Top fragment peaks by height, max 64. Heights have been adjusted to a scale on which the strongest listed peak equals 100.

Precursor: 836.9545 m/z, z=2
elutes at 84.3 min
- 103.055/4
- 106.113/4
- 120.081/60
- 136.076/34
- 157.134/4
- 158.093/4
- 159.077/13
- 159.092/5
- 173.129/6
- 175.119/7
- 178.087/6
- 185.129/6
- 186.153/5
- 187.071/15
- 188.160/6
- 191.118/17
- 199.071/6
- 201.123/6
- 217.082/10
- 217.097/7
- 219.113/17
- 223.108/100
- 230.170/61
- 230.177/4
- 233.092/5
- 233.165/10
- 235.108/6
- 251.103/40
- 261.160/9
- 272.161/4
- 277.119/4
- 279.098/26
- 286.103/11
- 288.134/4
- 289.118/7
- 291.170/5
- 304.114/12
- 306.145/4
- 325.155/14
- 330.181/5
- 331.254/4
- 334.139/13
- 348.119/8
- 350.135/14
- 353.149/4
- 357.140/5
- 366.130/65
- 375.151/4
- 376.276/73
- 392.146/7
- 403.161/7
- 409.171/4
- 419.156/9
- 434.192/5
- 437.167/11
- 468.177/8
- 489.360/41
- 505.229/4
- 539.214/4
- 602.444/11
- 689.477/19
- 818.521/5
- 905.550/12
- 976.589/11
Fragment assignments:
ion	m/z
y1 +K(tmt)	376.28
y2 +I	489.36
y3 +L	602.44
y4 +S	689.48
y5 +E	818.52
y6 +S	905.55
y7 +A	976.59
b2 +SY	251.10
b3 +D	366.13
b4 +A	437.17
b2-H2O	233.09
b3-H2O	348.12
b4-H2O	419.16
a2	223.11
a4	409.17
internal LA-CO	157.13
internal AS	159.08
internal SL-CO	173.13
internal LA	185.13
internal DA	187.07
internal AF-CO	191.12
internal SE-H2O	199.07
internal SL	201.12
internal SE	217.08
internal AF	219.11
internal FL-CO	233.17
internal FL	261.16
internal LAS	272.16
internal YD	279.10
internal SES-H2O	286.10
internal SES	304.11
internal DAF	334.14
internal YDA	350.14
internal ASES	375.15
imm(F)	120.08
imm(Y)	136.08
cleaved tag	230.17
Likeliest peptide: SYDAFLASESLIK(tmt) (confidence 99%)
Modifications: a TMT 6/10/11-plex tag on K13
Elemental formula: C74[13C]4H122N15[15N]O24
Monoisotopic mass: 1671.8922 Da
Precursor error: +1.3 ppm
Share of listed intensity explained: 84%
Bond coverage: 10 of 12
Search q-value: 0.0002
Protein's organism: Drosophila melanogaster

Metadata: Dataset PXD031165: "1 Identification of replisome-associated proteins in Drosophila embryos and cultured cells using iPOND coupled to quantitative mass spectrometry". The sample material stems from Drosophila melanogaster. The sample: material: whole embryos; time: 3-5 h after egg laying (post-MZT); extract: iPOND streptavidin pull-down of EdU-labelled nascent chromatin; multiplexed conditions: EdU pulse and thymidine chase replicates. Digestion was done with trypsin. The spectra were recorded with HCD fragmentation.